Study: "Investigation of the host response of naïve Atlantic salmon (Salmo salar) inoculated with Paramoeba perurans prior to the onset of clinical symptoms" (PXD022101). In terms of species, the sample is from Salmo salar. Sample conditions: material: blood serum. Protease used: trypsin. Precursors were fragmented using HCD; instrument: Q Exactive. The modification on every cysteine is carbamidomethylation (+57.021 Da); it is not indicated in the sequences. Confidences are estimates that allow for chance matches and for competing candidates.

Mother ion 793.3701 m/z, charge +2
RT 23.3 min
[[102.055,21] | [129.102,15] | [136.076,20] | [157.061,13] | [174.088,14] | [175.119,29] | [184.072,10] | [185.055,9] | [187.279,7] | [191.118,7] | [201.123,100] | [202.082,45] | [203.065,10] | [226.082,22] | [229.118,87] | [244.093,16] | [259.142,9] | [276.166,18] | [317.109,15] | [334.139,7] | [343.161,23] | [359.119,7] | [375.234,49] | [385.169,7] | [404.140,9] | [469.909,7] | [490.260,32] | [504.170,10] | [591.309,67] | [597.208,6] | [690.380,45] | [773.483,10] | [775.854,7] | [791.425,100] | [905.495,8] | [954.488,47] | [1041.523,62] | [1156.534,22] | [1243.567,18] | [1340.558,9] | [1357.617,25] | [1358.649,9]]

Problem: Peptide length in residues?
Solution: 14 residues.

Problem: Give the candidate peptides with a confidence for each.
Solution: VENSDSYTVTDVTR (confidence 99%)

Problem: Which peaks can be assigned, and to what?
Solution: 791.43 is y7, 201.12 is a2, 229.12 is b2, 591.31 is y5, 1041.52 is y9, 375.23 is y3, 954.49 is y8, 690.38 is y6, 202.08 is int NS, 490.26 is y4, 175.12 is y1, 1357.62 is y12, 343.16 is b3, 226.08 is int EN-H2O, 102.06 is Imm-E, 136.08 is Imm-Y, 276.17 is y2, 244.09 is int EN, 317.11 is int NSD, 174.09 is int NS-CO, 184.07 is int NS-H2O, 203.07 is int SD, 404.14 is int NSDS, 185.06 is int SD-H2O, 259.14 is y2-NH3

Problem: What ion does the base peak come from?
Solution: m/z 791.425 represents y7, namely the last 7 residues (TVTDVTR), charge 1+.